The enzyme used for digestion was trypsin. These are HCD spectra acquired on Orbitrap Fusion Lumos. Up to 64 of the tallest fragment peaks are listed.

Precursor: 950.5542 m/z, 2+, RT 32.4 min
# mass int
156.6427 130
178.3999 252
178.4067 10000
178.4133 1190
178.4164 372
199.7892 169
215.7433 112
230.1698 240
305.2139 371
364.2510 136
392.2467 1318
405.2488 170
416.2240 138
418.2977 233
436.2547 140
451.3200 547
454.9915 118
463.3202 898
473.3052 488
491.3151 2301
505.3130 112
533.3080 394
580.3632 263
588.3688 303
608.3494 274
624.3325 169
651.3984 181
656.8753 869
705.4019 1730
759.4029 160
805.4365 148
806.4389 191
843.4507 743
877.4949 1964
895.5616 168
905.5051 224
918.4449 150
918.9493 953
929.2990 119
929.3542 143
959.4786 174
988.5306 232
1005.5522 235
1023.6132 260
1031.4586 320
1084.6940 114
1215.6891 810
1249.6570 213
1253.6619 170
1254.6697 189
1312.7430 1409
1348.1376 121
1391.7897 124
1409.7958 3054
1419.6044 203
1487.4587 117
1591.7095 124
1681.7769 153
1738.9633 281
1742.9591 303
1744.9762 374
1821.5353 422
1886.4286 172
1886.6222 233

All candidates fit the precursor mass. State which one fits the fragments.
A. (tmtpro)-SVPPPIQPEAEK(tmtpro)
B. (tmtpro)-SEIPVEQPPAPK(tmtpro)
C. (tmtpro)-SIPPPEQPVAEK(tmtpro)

Best fit: A

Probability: 99%
Fragment ions: {"305.2139": "cleaved tag", "364.2510": "a1+", "392.2467": "b1+", "405.2488": "PPPI internal", "436.2547": "PPIQ internal", "451.3200": "y1+", "463.3202": "a2+", "473.3052": "b2-H2O+", "491.3151": "b2+", "533.3080": "PPPIQ internal", "580.3632": "y2+", "588.3688": "b3+", "608.3494": "y8++", "651.3984": "y3+", "656.8753": "y9++", "705.4019": "y10++", "877.4949": "y5+", "895.5616": "b6+", "988.5306": "y6-NH3+", "1005.5522": "y6+", "1023.6132": "b7+", "1215.6891": "y8+", "1312.7430": "y9+", "1391.7897": "y10-H2O+", "1409.7958": "y10+"}